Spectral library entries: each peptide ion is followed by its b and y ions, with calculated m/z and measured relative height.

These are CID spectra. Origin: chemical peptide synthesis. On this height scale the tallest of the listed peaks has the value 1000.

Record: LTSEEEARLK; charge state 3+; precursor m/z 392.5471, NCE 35
215.139   90 b2
244.171   40 y4++
373.214   30 y6++
437.735   10 y7++
481.251   1000 y8++
515.264   10 b9++
531.775   450 y9++

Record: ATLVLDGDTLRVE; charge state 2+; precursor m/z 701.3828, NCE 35
247.129   220 y2
286.176   60 b3
385.245   210 b4
403.230   420 y3
452.722   20 y8++
498.329   200 b5
509.264   30 y9++
516.314   140 y4
558.798   60 y10++
578.322   1000 b11++
613.356   360 b6
615.340   210 y11++
617.362   160 y5
627.856   810 b12++
665.864   120 y12++
670.377   170 b7
732.389   90 y6
785.404   120 b8
789.410   370 y7
886.452   140 b9
904.437   560 y8
999.536   230 b10
1017.521   570 y9
1116.589   150 y10
1155.637   870 b11
1229.674   20 y11
1254.705   110 b12

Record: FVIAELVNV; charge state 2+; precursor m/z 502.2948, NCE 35
232.129   229 y2
247.144   115 b2
331.198   188 y3
360.228   31 b3
431.265   448 b4
444.282   1000 y4
560.308   792 b5
573.324   115 y5
644.361   42 y6
673.392   323 b6
757.445   94 y7
772.460   479 b7
886.503   333 b8

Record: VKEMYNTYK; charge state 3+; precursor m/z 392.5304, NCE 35
147.113   72 y1
228.171   108 b2
244.631   48 b4++
263.137   133 y4++
310.176   217 y2
326.162   385 b5++
344.669   169 y5++
357.213   36 b3
383.184   277 b6++
410.189   36 y6++
411.224   614 y3
433.707   60 b7++
474.710   60 y7++
488.254   253 b4
515.239   60 b8++
525.267   1000 y4
538.758   904 y8++
651.317   145 b5
688.330   145 y5
765.360   24 b6

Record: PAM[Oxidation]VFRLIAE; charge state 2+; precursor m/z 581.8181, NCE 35
169.097   30 b2
219.098   200 y2
301.187   10 y5++
316.133   150 b3
332.182   30 y3
359.689   150 b6++
374.721   30 y6++
415.201   120 b4
416.231   710 b7++
424.255   40 y7++
445.266   70 y4
472.773   730 b8++
497.773   80 y8++
508.292   1000 b9++
533.292   130 y9++
562.269   190 b5
601.367   140 y5
718.370   120 b6
748.435   420 y6
831.455   380 b7
847.504   380 y7
944.539   580 b8
994.539   250 y8
1015.576   180 b9
1065.576   80 y9

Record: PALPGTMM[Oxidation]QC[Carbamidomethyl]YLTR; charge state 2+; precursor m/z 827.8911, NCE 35
282.181   30 b3
552.314   10 y4
687.304   1000 y11++
712.345   40 y5
743.846   230 y12++
840.403   20 y6
987.439   20 y7
1118.479   40 y8
1219.527   20 y9
1276.548   20 y10
1373.601   180 y11

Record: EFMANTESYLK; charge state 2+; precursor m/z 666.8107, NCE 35
260.197   71 y2
277.118   119 b2
408.159   71 b3
423.260   119 y3
479.196   48 b4
510.292   333 y4
528.755   381 y9++
593.239   48 b5
602.289   48 y10++
639.335   357 y5
740.383   714 y6
854.425   1000 y7
925.463   786 y8
1056.503   452 y9
1186.509   48 b10

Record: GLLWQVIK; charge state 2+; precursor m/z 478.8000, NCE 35
147.113   100 y1
171.113   190 b2
260.197   130 y2
284.197   250 b3
359.265   90 y3
393.747   1000 y6++
450.289   140 y7++
470.276   430 b4
487.324   150 y4
598.335   60 b5
673.403   820 y5
697.403   140 b6
786.487   530 y6
810.487   370 b7